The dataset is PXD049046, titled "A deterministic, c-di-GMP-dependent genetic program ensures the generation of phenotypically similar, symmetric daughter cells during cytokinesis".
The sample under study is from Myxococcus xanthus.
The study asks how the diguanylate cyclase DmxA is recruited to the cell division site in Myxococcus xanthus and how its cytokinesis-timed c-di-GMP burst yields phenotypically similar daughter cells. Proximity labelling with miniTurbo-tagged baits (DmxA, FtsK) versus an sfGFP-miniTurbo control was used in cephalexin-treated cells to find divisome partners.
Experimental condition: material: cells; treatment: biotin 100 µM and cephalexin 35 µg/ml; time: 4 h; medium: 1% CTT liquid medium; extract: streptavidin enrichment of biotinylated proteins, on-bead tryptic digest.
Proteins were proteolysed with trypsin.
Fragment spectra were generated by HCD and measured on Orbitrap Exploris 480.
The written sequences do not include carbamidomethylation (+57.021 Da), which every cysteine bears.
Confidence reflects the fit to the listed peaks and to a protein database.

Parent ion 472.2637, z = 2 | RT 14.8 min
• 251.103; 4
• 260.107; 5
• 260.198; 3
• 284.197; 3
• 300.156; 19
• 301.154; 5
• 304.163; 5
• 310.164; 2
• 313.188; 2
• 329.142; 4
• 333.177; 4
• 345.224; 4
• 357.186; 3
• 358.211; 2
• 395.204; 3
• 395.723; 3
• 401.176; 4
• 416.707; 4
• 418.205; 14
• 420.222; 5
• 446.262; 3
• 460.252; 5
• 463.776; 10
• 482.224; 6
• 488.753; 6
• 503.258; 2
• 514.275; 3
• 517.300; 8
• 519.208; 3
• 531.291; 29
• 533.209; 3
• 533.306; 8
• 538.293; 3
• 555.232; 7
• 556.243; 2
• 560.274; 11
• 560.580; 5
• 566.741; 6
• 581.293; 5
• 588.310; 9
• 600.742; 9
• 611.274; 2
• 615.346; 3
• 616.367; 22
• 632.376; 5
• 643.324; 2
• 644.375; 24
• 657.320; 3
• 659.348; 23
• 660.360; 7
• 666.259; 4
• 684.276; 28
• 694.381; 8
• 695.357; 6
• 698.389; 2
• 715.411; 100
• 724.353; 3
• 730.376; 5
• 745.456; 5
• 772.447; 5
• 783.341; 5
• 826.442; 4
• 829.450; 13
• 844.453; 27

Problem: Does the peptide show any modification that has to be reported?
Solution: Nope.

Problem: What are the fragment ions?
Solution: 304.163 is y2, 418.205 is y3, 531.291 is y4, 644.375 is y5, 715.411 is y6, 358.211 is y6++, 844.453 is y7, 300.156 is b3, 401.176 is y3-NH3, 698.389 is y6-NH3, 826.442 is y7-H2O

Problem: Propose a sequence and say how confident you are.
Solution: VEALLNER (confidence 99%)
Looks chimeric with: DGGVVALDAK (2+), giving 333.177 is y3, 446.262 is y4, 517.300 is y5, 616.367 is y6